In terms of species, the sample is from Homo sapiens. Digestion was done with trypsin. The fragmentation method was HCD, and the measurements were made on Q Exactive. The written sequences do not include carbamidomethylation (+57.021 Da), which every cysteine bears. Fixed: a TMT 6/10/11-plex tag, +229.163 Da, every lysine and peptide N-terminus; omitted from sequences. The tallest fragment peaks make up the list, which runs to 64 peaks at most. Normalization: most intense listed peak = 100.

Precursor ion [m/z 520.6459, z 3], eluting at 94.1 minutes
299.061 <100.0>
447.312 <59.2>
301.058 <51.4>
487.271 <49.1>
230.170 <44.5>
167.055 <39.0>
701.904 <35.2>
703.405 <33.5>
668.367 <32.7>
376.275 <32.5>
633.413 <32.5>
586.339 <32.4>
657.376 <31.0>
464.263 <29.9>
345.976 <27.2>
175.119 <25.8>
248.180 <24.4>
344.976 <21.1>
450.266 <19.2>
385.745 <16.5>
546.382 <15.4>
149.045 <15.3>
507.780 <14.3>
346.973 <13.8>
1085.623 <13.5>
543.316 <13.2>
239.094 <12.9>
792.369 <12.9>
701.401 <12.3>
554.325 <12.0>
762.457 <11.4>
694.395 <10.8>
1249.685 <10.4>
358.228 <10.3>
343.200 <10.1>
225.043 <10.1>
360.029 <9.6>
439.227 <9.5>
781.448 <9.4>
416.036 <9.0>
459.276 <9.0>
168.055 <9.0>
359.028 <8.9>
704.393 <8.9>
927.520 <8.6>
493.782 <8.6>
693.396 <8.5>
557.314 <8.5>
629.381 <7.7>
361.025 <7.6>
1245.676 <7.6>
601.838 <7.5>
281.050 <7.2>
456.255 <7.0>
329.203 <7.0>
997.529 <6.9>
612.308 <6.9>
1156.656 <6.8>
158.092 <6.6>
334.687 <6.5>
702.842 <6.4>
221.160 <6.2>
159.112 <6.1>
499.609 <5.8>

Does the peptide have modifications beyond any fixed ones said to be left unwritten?
No, nothing to report.

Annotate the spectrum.
  376.28 y1
  447.31 y2
  546.38 y3
  633.41 y4
  762.46 y5
  343.20 b4(2+)
  927.52 b6
  464.26 b6(2+)
  507.78 b7(2+)
  557.31 b8(2+)
  554.33 b3-NH3
  668.37 b4-NH3
  334.69 b4-NH3(2+)
  781.45 b5-NH3
  997.53 b7-NH3
  230.17 tag ion

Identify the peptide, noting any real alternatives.
1. GRQNLESVAK [99%]

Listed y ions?
y1, y2, y3, y4 and y5.

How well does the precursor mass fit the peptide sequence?
With a calculated m/z of 520.6472, the error comes to -2.4 ppm.